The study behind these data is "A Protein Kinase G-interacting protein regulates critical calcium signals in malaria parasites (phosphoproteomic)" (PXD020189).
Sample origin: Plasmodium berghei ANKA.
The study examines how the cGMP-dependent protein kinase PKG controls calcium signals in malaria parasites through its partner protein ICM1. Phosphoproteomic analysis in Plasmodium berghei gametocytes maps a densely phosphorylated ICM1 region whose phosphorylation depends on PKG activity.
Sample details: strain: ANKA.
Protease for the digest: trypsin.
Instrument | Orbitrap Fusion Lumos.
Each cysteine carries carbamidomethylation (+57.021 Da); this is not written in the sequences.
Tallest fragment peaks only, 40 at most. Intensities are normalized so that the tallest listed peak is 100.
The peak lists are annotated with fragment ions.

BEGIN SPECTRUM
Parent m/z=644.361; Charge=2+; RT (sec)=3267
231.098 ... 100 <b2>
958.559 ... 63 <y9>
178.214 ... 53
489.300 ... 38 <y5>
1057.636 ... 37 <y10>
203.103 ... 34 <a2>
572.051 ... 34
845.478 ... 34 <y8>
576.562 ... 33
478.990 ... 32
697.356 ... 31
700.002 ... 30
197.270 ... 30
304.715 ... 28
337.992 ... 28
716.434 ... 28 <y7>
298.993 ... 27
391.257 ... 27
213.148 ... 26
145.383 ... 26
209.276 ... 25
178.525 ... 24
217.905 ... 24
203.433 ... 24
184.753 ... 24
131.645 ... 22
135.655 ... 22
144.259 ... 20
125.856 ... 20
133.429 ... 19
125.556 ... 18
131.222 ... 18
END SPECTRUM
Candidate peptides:
- TEVIENLGTIAK, fairly confident, 90%
Modified residues: none; Cleavages seen: 5 of 11; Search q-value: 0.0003; Observed mass: 1286.707 Da; Stretches of unproven order: T1-E2, N6-L7, G8-K12